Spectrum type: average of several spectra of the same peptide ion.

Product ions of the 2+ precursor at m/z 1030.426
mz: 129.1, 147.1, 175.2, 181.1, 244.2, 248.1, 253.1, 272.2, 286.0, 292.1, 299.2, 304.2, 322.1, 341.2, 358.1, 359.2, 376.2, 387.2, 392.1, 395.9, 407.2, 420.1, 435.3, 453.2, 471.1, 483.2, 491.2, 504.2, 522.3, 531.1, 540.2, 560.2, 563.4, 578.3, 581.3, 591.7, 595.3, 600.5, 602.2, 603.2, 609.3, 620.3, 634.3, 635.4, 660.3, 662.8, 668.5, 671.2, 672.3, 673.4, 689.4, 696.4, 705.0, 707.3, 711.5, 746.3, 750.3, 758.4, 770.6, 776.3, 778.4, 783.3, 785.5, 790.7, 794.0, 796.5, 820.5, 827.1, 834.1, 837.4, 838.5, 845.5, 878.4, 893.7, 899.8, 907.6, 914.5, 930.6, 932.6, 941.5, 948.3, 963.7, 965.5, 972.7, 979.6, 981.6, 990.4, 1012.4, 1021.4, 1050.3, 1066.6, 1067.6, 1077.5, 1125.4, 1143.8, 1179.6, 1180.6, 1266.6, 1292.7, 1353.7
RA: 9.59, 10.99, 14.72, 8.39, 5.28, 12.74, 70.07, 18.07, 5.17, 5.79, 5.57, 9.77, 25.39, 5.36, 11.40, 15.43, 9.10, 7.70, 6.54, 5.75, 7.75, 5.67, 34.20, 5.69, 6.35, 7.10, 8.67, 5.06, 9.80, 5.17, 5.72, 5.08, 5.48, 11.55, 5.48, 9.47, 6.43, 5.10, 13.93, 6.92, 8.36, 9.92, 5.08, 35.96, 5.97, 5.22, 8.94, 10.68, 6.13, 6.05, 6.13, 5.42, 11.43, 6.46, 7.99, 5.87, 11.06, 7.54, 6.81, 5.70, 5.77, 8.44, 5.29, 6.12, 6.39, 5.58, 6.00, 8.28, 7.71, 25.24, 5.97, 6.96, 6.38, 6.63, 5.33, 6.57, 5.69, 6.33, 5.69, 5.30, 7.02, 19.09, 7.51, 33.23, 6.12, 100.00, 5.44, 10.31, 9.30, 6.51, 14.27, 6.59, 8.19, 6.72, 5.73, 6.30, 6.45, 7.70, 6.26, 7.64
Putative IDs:
- HDSLS[+79.9663]SSSLTQSDGSDQTK (prob. 40%)
- HDS[+79.9663]LSSSSLTQSDGSDQTK (prob. 35%)
- HDSLSS[+79.9663]SSLTQSDGSDQTK (prob. 20%)
Too few site-determining ions to place the modification firmly.
What each peak is under the best match:
y_1-H2O: 129.1
y_1: 147.1
y_2: 248.1
b_2: 253.1
b_3-H2O: 322.1
y_3-NH3: 359.2
y_3: 376.2
b_4-H2O: 435.3
b_4: 453.2
y_4: 491.2
b_5-H3PO4: 522.3
y_5-H2O: 560.2
y_5: 578.3
b_5-H2O: 602.2
b_5-H2O isotope: 603.2
b_6-H3PO4: 609.3
b_5: 620.3
y_6: 635.4
y_13-H2O++: 668.5
b_6-H2O: 689.4
b_7-H3PO4: 696.4
b_6: 707.3
y_7: 750.3
b_7-H2O: 776.3
b_8-H3PO4: 783.3
y_8-NH3: 820.5
y_8: 837.4
y_8 isotope: 838.5
y_9: 965.5
prec-H3PO4++: 981.6
prec-H2O++: 1021.4
y_10: 1066.6
y_10 isotope: 1067.6
b_10-H2O: 1077.5
b_11-H3PO4: 1125.4
y_11: 1179.6
y_12: 1266.6
y_13: 1353.7

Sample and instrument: Sample origin: Zea mays. Fragmentation method: HCD. The fragment scans are low resolution (about ±0.5 m/z).